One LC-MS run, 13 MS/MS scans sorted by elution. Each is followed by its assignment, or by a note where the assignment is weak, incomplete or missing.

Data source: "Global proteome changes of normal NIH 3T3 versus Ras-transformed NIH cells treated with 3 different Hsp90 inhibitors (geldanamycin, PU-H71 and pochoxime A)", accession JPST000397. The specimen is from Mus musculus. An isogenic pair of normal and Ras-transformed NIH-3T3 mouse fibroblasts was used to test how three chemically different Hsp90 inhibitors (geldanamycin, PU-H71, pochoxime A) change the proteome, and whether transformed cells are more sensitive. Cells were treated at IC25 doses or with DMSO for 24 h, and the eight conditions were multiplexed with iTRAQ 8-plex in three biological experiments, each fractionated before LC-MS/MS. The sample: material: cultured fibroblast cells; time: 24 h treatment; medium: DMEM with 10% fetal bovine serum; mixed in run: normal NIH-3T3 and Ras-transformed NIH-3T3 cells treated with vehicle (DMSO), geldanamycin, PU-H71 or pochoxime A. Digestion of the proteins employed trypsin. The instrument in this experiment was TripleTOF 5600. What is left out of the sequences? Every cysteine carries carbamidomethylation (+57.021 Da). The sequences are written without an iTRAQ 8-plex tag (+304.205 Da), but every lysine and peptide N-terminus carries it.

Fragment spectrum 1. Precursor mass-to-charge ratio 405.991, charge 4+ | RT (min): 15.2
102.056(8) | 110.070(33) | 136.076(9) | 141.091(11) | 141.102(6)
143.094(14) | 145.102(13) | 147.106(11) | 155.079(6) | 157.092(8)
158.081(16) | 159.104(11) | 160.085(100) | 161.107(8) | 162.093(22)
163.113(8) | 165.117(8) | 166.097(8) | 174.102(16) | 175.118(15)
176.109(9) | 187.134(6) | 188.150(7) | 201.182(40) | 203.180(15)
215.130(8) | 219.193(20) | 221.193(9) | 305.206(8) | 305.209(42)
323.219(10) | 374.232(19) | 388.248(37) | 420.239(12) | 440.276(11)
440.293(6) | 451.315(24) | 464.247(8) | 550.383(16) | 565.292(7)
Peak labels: immonium E 102.056 | immonium H 110.070 | y1+ 451.315 | y2+ 550.383
Top candidate: TLEANTHVK
Confidence in the match: 90%

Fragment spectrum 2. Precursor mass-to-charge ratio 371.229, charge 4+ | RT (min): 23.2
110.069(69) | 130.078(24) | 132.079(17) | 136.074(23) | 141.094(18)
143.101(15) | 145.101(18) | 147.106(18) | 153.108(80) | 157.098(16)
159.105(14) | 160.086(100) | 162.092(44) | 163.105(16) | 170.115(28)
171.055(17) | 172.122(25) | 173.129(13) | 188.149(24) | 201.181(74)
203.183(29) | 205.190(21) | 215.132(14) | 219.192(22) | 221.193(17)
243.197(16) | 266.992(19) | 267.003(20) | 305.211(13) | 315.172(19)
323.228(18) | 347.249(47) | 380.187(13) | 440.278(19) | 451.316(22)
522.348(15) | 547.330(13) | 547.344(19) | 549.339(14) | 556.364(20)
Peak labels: immonium H 110.069 | immonium Y 136.074 | cleaved tag 305.211 | y1+ 451.316 | y2+ 522.348 | b2+ 547.344
Top candidate: IEIHYAK
Confidence in the match: 60%
Other possibilities: IEYLHAK, 25%

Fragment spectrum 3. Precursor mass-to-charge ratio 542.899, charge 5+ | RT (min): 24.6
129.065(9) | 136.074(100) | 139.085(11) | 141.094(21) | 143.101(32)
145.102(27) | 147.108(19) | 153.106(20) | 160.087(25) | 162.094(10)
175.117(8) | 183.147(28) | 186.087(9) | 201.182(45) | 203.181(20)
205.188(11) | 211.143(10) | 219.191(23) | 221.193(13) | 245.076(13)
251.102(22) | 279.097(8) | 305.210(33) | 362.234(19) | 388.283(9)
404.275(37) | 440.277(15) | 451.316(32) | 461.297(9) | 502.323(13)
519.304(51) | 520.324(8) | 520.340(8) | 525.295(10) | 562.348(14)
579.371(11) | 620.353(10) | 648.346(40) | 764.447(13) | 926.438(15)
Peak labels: immonium Y 136.074 | cleaved tag 305.210 | b1+ 404.275 | y1+ 451.316 | b2+ 519.304 | y2-NH3+ 562.348 | y2+ 579.371 | a3+ 620.353 | b3+ 648.346 | y4+ 764.447 | b5+ 926.438
Top candidate: VDEYDYSKPIQGQQK
Confidence in the match: 99%

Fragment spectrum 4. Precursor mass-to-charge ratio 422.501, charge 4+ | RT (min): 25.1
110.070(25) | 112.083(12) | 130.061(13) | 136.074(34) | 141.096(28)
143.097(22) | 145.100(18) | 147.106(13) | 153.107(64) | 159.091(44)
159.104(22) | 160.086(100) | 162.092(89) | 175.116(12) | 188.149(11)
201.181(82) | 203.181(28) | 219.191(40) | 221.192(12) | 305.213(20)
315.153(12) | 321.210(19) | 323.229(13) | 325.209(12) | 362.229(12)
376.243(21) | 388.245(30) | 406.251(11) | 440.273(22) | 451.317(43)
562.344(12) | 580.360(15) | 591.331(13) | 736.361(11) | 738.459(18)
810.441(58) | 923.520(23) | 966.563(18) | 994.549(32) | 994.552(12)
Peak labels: immonium Y 136.074 | cleaved tag 305.213 | b1+ 376.243 | y1+ 451.317 | y2-H2O+ 562.344 | y2+ 580.360 | b4+ 810.441 | b5+ 923.520 | a6+ 966.563 | b6+ 994.552
Top candidate: AYRDLALEK
Confidence in the match: 99%

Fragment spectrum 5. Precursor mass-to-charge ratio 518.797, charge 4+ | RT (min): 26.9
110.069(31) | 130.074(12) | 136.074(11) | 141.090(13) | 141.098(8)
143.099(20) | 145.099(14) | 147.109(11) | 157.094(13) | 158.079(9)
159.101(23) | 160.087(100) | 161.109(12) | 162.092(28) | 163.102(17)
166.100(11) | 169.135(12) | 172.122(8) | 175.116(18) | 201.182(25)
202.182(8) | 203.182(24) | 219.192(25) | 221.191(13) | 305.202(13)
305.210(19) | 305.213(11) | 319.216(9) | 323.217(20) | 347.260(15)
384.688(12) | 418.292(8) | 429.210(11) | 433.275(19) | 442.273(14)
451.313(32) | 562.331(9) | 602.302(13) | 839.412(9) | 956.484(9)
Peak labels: immonium H 110.069 | cleaved tag 305.210 | b4-H2O++ 384.688 | b5++ 429.210 | b1+ 442.273 | y1+ 451.313 | b2+ 602.302 | b5-H2O+ 839.412 | b6+ 956.484
Top candidate: HCPSAVVPVELQK
Confidence in the match: 90%

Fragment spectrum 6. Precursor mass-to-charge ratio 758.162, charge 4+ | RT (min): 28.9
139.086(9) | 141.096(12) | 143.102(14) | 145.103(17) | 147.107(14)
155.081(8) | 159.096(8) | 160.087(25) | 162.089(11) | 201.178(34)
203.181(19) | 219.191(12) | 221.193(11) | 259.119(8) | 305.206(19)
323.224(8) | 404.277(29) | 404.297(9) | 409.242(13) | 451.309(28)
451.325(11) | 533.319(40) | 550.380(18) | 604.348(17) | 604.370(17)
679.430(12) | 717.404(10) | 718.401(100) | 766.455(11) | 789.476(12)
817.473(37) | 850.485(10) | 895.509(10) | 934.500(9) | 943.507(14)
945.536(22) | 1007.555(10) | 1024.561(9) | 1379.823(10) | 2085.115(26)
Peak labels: b1+ 404.277 | y1+ 451.325 | b2+ 533.319 | y2+ 550.380 | b3+ 604.370 | y3+ 679.430 | b4+ 718.401 | y4+ 766.455 | a5+ 789.476 | b5+ 817.473 | y9++ 850.485 | y5+ 895.509 | y11-H2O++ 934.500 | y11++ 943.507 | b6+ 945.536 | y13++ 1007.555 | y6+ 1024.561 | y14+ 2085.115
Top candidate: VEANVQAGAGEGKWEESEVK
Confidence in the match: 99%

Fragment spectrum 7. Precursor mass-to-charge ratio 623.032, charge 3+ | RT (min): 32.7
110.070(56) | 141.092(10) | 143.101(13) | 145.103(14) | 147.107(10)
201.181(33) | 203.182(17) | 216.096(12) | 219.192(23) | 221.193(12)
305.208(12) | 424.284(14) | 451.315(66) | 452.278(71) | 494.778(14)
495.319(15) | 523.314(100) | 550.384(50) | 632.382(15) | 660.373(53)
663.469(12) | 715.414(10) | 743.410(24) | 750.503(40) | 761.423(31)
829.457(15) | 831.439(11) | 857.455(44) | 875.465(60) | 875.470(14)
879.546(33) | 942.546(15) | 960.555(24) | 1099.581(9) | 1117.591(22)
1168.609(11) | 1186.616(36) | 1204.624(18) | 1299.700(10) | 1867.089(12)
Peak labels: immonium H 110.070 | int. TN 216.096 | a1+ 424.284 | y1+ 451.315 | b1+ 452.278 | b6++ 494.778 | a2+ 495.319 | b2+ 523.314 | y2+ 550.384 | a3+ 632.382 | b3+ 660.373 | y3+ 663.469 | b4-H2O+ 743.410 | y4+ 750.503 | b4+ 761.423 | b5-H2O+ 857.455 | b5+ 875.465 | y5+ 879.546 | b7-H2O+ 1099.581 | b7+ 1117.591 | b8-H2O+ 1186.616 | b8+ 1204.624 | b9-H2O+ 1299.700 | precursor+ 1867.089
Top candidate: FAHTNIESLVK
Confidence in the match: 99%

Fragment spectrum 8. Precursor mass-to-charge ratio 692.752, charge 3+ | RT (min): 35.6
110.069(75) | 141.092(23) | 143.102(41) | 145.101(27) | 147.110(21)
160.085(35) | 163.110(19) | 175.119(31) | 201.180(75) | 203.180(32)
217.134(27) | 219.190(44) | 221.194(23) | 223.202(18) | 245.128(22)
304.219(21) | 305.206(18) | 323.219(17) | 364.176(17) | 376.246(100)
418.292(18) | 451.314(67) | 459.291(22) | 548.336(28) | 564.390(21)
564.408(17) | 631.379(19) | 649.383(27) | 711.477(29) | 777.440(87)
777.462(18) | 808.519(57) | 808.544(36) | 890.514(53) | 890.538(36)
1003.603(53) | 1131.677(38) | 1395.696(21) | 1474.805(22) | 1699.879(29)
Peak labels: immonium H 110.069 | int. PF-CO 217.134 | int. PF 245.128 | b1+ 376.246 | y1+ 451.314 | b2-H2O+ 459.291 | b3+ 548.336 | y2+ 564.408 | b4-H2O+ 631.379 | b4+ 649.383 | y3+ 711.477 | b5+ 777.440 | y4+ 808.519 | b6+ 890.514 | b7+ 1003.603 | b8+ 1131.677
Top candidate: ATATQLLQHPFIK
Confidence in the match: 99%

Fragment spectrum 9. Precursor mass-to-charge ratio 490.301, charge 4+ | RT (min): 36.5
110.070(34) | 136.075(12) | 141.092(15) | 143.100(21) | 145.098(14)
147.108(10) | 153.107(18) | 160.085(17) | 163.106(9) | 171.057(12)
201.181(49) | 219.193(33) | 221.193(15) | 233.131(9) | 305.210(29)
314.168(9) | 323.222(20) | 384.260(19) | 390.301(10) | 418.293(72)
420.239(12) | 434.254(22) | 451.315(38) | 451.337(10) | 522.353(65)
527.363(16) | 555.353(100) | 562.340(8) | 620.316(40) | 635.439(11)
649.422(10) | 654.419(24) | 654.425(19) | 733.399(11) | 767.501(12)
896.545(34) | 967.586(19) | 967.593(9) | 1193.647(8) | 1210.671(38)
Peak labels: immonium H 110.070 | cleaved tag 305.210 | int. LEA 314.168 | b4++ 384.260 | a1+ 390.301 | b1+ 418.293 | y1+ 451.315 | y2+ 522.353 | a2+ 527.363 | b2+ 555.353 | y3+ 635.439 | b3+ 654.425 | b4+ 767.501 | b5+ 896.545 | b6+ 967.586 | b8-NH3+ 1193.647 | b8+ 1210.671
Top candidate: IHVLEAQDLIAK
Confidence in the match: 99%

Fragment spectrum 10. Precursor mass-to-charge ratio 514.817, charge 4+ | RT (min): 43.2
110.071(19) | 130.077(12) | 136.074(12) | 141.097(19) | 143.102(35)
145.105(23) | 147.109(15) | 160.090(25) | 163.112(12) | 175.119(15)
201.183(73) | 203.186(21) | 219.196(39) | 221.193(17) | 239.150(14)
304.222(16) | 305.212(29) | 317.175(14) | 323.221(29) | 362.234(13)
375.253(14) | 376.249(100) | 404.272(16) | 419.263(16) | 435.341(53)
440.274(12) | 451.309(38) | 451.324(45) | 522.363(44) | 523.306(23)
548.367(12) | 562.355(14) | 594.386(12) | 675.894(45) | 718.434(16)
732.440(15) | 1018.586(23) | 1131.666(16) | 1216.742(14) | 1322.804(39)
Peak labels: cleaved tag 305.212 | b1+ 376.249 | y1+ 451.324 | y2+ 522.363 | b9++ 675.894 | b10++ 732.440
Top candidate: AFSQFVRPLIAAK
Confidence in the match: 90%

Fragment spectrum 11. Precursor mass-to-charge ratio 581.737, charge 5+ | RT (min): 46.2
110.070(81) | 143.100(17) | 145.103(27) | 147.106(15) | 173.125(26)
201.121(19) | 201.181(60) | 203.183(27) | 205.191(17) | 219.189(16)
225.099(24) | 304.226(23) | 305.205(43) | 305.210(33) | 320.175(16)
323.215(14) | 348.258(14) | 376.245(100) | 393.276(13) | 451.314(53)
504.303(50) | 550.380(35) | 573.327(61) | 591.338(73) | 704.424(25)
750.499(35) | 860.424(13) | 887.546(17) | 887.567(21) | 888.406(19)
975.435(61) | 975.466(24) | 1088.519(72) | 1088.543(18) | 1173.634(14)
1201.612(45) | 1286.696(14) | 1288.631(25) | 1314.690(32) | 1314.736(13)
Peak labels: immonium H 110.070 | int. SL-CO 173.125 | int. SL 201.121 | int. HS 225.099 | cleaved tag 305.210 | a1+ 348.258 | b1+ 376.245 | y1+ 451.314 | b2+ 504.303 | y2+ 550.380 | b3-H2O+ 573.327 | b3+ 591.338 | b4+ 704.424 | y4+ 750.499 | y5+ 887.567
Top candidate: AQSLLSTDREASIDILHSIVK
Confidence in the match: 90%

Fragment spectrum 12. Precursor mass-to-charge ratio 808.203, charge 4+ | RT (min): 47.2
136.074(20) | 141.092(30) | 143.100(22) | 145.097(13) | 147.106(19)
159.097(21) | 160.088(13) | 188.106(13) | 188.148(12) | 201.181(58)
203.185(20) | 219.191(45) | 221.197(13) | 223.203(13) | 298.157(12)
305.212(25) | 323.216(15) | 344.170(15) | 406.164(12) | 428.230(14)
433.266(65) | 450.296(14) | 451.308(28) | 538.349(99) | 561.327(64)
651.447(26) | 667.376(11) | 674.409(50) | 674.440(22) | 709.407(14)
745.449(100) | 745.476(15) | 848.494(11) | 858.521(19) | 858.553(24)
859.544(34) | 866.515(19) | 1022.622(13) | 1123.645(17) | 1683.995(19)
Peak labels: immonium Y 136.074 | cleaved tag 305.212 | b1+ 433.266 | y1+ 451.308 | y2+ 538.349 | b2+ 561.327 | b3+ 674.409 | b4+ 745.449 | y5-H2O+ 848.494 | b5+ 858.521 | y5+ 866.515 | y7-H2O+ 1123.645 | b9+ 1683.995
Top candidate: QQLALYTEKFEEFQNTLSK
Confidence in the match: 90%

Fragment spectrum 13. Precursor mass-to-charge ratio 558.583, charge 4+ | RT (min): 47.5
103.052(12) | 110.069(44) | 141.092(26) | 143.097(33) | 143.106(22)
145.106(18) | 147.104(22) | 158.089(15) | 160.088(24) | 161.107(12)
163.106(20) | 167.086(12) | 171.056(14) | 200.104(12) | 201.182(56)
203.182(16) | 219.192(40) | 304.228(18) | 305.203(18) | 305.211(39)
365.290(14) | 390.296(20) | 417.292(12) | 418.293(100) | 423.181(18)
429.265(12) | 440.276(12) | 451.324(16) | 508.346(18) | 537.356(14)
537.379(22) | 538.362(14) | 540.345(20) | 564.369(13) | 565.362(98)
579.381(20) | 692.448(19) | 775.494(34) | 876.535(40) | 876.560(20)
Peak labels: immonium H 110.069 | cleaved tag 305.211 | a1+ 390.296 | b1+ 418.293 | y1+ 451.324 | y2+ 508.346 | a2+ 537.379 | b2+ 565.362 | y3+ 579.381 | y4+ 692.448 | b4+ 775.494 | y6+ 876.535
Top candidate: LFPLIQAMHPSLAGK
Confidence in the match: 99%